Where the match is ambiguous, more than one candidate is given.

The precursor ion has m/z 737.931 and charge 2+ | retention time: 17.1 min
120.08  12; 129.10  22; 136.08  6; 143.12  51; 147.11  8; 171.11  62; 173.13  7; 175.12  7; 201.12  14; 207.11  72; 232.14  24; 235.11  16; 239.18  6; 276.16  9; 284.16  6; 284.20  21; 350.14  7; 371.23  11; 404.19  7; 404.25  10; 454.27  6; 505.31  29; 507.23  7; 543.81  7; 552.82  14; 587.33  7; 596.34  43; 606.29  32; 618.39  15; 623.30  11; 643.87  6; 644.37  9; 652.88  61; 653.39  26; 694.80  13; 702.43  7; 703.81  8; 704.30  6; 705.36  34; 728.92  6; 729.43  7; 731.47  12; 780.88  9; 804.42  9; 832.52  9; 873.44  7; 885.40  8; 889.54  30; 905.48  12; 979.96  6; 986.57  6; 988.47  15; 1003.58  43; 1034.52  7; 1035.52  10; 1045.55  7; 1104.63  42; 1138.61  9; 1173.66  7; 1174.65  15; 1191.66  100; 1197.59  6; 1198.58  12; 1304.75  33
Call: AVISTNGTLITKEK
Probability: 99%
Next best: none in contention
Elemental formula: C64H115N17O22 | Precursor neutral mass: 1473.847 Da | Stretches of unproven order: A1-V2, I10-T11
Annotation: 147.11 [y1 +K]; 276.16 [y2 +E]; 404.25 [y3 +K]; 618.39 [y5 +IT]; 731.47 [y6 +L]; 832.52 [y7 +T]; 889.54 [y8 +G]; 1003.58 [y9 +N]; 1104.63 [y10 +T]; 552.82 [y10^2]; 1191.66 [y11 +S]; 596.34 [y11^2]; 1304.75 [y12 +I]; 652.88 [y12^2]; 171.11 [b2 +AV]; 284.20 [b3 +I]; 371.23 [b4 +S]; 129.10 [y1-H2O]; 543.81 [y10-H2O^2]; 1173.66 [y11-H2O]; 1174.65 [y11-NH3]; 587.33 [y11-H2O^2]; 643.87 [y12-H2O^2]; 644.37 [y12-NH3^2]; 454.27 [b5-H2O]; 143.12 [a2]; 728.92 [precursor-H2O^2]; 173.13 [internal IS-CO]; 201.12 [internal IS]; 729.43 [precursor-H2O^2 iso1]
Further peaks fit a co-eluting peptide: SFDDGKPHQYETVVTTGDGR (3+), giving 175.12 [y1]; 232.14 [y2]; 235.11 [b2]; 350.14 [b3]; 404.19 [y4]; 606.29 [y6]; 705.36 [y7]; 804.42 [y8]; 905.48 [y9]; 1034.52 [y10]

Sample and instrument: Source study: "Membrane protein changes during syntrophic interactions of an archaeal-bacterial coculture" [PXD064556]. Organisms in this study: Nitratidesulfovibrio vulgaris str. Hildenborough and Methanococcus maripaludis S2. Sample conditions: material: whole cells; medium: CCMA medium, anaerobic, 37 °C; time: stationary phase. The protein sample was treated with trypsin for digestion. Setup: Orbitrap Exploris 480, HCD.